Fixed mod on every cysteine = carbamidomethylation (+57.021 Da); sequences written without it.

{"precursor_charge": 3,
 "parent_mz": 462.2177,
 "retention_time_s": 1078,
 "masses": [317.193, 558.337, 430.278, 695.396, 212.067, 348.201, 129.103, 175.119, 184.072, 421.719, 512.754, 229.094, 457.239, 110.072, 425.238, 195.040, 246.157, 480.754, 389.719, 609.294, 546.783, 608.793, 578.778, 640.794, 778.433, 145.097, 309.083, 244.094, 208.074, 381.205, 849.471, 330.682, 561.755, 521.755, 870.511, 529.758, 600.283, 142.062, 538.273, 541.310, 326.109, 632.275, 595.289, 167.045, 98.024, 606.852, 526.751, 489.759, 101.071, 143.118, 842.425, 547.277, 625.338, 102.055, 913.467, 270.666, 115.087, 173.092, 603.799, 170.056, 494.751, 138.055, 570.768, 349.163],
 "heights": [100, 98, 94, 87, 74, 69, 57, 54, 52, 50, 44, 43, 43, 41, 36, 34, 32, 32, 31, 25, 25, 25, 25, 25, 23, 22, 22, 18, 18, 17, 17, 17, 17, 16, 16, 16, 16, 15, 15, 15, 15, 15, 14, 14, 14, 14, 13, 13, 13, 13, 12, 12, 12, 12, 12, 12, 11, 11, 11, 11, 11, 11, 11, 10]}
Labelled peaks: 101.07 -> immonium Q; 102.06 -> immonium E; 110.07 -> immonium H; 175.12 -> y1; 212.07 -> b2-NH3; 229.09 -> b2; 326.11 -> b3-NH3; 421.72 -> y7 2+; 457.24 -> y8 2+; 512.75 -> y9-H2O 2+; 521.76 -> y9 2+; 578.78 -> y10 2+; 842.43 -> y7; 913.47 -> y8
ID: NNNEAMHQIASR
Estimated probability: 90%
PTMs: none | Formula: C54H89N21O20S | Calculated monoisotopic mass: 1383.6313 Da | Precursor error: -0.1 ppm | Share of listed intensity explained: 26% | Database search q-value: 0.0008 | Precursor neutral mass: 1383.631 Da

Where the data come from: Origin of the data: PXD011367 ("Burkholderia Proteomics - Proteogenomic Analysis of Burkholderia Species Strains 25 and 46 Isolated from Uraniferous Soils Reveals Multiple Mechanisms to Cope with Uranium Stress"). This sample is of Burkholderia sp. H5.7(2011) origin. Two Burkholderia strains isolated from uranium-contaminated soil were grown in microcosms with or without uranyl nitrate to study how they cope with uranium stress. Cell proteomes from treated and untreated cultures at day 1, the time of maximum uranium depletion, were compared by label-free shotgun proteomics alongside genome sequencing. Enzymatic digestion was performed using trypsin. Spectrometer: Q Exactive.